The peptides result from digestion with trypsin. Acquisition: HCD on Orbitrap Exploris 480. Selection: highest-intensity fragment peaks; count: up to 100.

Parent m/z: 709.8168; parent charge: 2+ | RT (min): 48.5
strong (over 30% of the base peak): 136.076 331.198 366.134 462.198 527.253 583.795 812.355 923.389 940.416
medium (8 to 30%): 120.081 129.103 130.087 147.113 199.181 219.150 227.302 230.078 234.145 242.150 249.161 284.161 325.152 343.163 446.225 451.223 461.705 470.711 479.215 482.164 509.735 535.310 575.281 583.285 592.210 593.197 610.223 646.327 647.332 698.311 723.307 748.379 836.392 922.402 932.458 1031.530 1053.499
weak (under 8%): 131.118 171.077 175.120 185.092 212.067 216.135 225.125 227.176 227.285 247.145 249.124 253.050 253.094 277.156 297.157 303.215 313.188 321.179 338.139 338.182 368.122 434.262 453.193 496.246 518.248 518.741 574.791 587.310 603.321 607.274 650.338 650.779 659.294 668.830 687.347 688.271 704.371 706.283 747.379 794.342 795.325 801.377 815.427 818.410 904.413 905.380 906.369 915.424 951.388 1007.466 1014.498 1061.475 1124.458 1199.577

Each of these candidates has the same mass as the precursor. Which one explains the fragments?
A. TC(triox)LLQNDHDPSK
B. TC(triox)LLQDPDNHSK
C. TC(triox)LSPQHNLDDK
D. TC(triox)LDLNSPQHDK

(A)

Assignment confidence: 0.90
Matched peaks:
* 331.198 = y3
* 527.253 = y9 2+
* 812.355 = y7
* 366.134 = b3
* 583.795 = y10 2+
* 923.389 = y8-NH3
* 940.416 = y8
* 462.198 = y8-NH3 2+
* 482.164 = int(NDHD)
* 470.711 = y8 2+
* 147.113 = y1
* 461.705 = y8-H2O 2+
* 583.285 = y5
* 1053.499 = y9
* 922.402 = y8-H2O
* 234.145 = y2
* 129.103 = y1-H2O
* 451.223 = a4
* 698.311 = y6
* 446.225 = y4
* 199.181 = int(LL-CO)
* 230.078 = int(ND)
* 479.215 = b4
* 242.150 = int(LQ)
* 575.281 = y10-NH3 2+
* 130.087 = y1-NH3
* 518.741 = y9-NH3 2+
* 338.139 = a3
* 313.188 = y3-H2O
* 795.325 = y7-NH3
* 518.248 = y9-H2O 2+
* 253.050 = b2
* 227.176 = int(LL)
* 659.294 = y11 2+
* 794.342 = y7-H2O
* 185.092 = int(PS)
* 253.094 = int(DH)
* 368.122 = int(DHD)
* 650.779 = y11-NH3 2+
* 216.135 = y2-H2O
* 607.274 = b5
* 574.791 = y10-H2O 2+